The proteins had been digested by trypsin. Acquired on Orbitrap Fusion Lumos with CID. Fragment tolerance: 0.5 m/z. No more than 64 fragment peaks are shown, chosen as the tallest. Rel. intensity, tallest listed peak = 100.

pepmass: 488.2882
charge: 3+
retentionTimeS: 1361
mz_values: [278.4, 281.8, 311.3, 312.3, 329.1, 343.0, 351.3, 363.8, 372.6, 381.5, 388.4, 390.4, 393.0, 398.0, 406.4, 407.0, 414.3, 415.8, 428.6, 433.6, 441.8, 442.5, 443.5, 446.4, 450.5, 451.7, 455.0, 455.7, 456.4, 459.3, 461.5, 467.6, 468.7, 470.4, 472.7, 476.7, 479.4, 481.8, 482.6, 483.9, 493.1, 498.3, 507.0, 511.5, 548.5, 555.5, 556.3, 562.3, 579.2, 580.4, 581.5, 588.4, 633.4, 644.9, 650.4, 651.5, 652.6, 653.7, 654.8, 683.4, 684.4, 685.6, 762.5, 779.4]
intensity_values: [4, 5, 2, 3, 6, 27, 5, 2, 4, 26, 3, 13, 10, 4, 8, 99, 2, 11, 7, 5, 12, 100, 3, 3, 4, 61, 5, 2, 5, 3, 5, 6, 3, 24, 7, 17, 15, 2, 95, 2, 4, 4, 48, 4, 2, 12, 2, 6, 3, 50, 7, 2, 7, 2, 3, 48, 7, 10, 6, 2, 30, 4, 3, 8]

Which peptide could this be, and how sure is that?
1. [TMTpro]-HLEQAEK[TMTpro] - very strong, 99%

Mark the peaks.
343.0	b3^2
381.5	y4-H2O^2
390.4	y4^2
407.0	b4^2
442.5	b5^2 or b1
451.7	y1
482.6	precursor-H2O^3
507.0	b6^2
555.5	b2
556.3	b2+i
580.4	y2
581.5	y2+i
651.5	y3
652.6	y3+i
684.4	b3
685.6	b3+i
779.4	y4

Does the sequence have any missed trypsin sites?
Missed sites: 0.

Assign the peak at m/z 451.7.
That peak, m/z 451.7, is y1: the last residue (K), charge 1+.

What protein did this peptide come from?
Alpha-actinin-4 (ACTN4, O43707), residues 389 to 395.

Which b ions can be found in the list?
b2, b3, b4 and b6.